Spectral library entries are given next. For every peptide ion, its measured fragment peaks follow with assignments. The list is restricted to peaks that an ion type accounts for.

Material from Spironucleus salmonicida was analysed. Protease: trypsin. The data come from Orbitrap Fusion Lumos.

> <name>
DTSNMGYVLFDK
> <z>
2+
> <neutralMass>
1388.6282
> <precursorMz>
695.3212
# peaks
147.112 <10> (y1+)
189.086 <14> (a2+)
199.070 <15> (b2-H2O+)
202.081 <13> (int. SN)
217.080 <38> (b2+)
262.138 <12> (y2+)
286.101 <12> (b3-H2O+)
320.159 <17> (int. GYV)
409.206 <67> (y3+)
522.288 <53> (y4+)
621.357 <44> (y5+)
841.438 <100> (y7+)
972.482 <59> (y8+)
1086.526 <24> (y9+)
1173.549 <18> (y10+)
P(correct): 99%

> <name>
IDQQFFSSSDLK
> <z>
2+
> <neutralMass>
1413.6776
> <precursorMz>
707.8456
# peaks
260.195 <20> (y2+)
636.317 <81> (y6+)
783.382 <96> (y7+)
930.447 <100> (y8+)
1041.481 <26> (y9-NH3+)
1058.512 <23> (y9+)
1301.594 <26> (y11+)
P(correct): 99%

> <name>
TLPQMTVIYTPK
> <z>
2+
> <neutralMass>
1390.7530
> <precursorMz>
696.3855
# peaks
187.144 <68> (a2+)
215.139 <8> (b2+)
244.165 <58> (y2+)
345.212 <11> (y3+)
357.159 <10> (int. PQM)
508.274 <16> (y4+)
589.317 <100> (y10++)
720.430 <10> (y6+)
821.475 <40> (y7+)
952.516 <94> (y8+)
1080.571 <13> (y9+)
1177.625 <44> (y10+)
P(correct): 99%

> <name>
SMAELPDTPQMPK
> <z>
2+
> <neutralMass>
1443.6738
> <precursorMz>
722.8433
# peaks
191.084 <15> (a2+)
201.086 <13> (int. AE)
219.079 <23> (b2+)
226.117 <4> (int. PQ)
244.164 <7> (y2+)
290.115 <17> (b3+)
314.169 <6> (int. AEL)
391.164 <4> (a4+)
401.146 <4> (b4-H2O+)
419.157 <20> (b4+)
457.223 <6> (y8++)
600.313 <19> (y5+)
670.283 <16> (int. PDTPQM)
701.361 <32> (y6+)
913.439 <100> (y8+)
1026.525 <12> (y9+)
P(correct): 99%

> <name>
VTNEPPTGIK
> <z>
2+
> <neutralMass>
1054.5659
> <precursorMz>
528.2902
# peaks
129.102 <11> (y1-H2O+)
130.086 <9> (y1-NH3+)
147.113 <11> (y1+)
173.128 <15> (a2+)
183.113 <4> (b2-H2O+)
201.123 <12> (b2+)
216.098 <9> (int. TN)
226.082 <7> (int. NE-H2O)
244.092 <5> (int. NE)
315.165 <3> (b3+)
317.218 <3> (y3+)
345.140 <4> (int. TNE)
353.181 <4> (int. PPTG)
466.266 <7> (int. PPTGI)
515.318 <19> (y5+)
594.362 <8> (y6-H2O+)
612.371 <100> (y6+)
723.402 <8> (y7-H2O+)
741.414 <11> (y7+)
838.432 <6> (y8-NH3+)
855.456 <31> (y8+)
939.482 <5> (y9-NH3+)
956.503 <12> (y9+)
P(correct): 99%